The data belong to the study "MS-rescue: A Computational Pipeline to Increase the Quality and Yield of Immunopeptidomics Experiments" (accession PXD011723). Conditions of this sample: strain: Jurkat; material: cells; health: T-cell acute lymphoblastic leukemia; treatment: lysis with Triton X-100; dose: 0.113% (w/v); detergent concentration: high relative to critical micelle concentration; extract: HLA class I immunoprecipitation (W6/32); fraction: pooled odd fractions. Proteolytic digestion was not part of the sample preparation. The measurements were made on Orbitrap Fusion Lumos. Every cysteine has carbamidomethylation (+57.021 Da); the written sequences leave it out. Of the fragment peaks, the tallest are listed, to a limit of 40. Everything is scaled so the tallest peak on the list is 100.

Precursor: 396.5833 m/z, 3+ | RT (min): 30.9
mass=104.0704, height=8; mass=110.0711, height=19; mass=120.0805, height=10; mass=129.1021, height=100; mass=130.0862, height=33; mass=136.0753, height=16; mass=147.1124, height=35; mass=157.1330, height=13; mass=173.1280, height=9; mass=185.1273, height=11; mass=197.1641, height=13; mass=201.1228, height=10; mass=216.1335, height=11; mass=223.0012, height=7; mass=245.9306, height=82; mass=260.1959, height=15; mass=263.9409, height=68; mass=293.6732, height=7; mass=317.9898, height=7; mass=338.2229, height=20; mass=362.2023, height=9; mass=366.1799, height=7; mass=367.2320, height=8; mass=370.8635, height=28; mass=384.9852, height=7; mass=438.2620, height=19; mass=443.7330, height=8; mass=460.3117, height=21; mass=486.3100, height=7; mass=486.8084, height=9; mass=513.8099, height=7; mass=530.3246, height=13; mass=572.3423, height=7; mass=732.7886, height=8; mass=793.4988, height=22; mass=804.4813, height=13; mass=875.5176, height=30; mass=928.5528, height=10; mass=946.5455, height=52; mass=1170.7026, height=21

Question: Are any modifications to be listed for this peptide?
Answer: No, nothing to report.

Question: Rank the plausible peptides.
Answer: KLAAESKSLLK, very high

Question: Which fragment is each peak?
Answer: 129.10 [y1-H2O]; 130.09 [y1-NH3]; 147.11 [y1]; 260.20 [y2]; 338.22 [y6(2+)]; 367.23 [b4-NH3]; 438.26 [y8(2+)]; 460.31 [y4]; 530.32 [y10(2+)]; 804.48 [y7]; 875.52 [y8]; 928.55 [b9]; 946.55 [y9]

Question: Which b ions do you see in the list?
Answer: b9.

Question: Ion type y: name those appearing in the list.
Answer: y1, y2, y4, y6, y7, y8, y9 and y10.

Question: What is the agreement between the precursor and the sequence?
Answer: m/z calculated: 396.5835. Resulting error: -0.4 ppm.